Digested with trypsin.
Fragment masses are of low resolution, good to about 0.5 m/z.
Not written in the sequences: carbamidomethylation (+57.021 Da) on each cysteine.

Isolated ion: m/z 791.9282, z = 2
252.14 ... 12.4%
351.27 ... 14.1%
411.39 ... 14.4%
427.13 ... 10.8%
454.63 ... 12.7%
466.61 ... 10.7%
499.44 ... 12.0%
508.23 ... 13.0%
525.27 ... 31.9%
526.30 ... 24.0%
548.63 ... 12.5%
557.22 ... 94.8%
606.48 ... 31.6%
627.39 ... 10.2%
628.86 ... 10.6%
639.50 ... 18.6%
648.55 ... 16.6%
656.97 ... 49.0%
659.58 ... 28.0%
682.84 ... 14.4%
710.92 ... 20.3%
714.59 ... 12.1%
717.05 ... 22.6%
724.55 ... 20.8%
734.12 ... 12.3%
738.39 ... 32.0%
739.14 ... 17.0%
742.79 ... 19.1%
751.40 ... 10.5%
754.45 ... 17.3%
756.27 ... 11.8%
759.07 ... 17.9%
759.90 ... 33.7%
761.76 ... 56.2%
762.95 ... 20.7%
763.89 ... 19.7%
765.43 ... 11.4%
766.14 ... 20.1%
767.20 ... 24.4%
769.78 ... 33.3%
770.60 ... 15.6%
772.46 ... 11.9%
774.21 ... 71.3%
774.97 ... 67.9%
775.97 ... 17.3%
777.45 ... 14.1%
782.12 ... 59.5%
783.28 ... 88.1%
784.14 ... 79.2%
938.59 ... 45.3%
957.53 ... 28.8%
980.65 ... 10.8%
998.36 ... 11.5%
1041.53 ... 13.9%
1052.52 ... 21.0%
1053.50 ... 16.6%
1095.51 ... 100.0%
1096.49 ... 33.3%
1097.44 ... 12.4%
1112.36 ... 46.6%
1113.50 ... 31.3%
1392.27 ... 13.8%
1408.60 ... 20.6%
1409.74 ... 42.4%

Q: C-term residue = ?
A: R (arginine).

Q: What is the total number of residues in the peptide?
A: The peptide is 14 residues long.

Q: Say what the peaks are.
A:
- y4-NH3+ or y8++, 508.23
- y4+, 525.27
- y9++, 557.22
- y10++, 606.48
- y5+, 639.50
- y11++, 656.97
- y6+, 738.39
- p-H2O++, 783.28
- b10-NH3+, 1041.53
- y9+, 1112.36
- y9+ 13C, 1113.50
- b13+, 1408.60

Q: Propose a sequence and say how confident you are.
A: {"GVNTVPNYVNPPRR": 0.99}

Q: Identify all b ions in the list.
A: b13.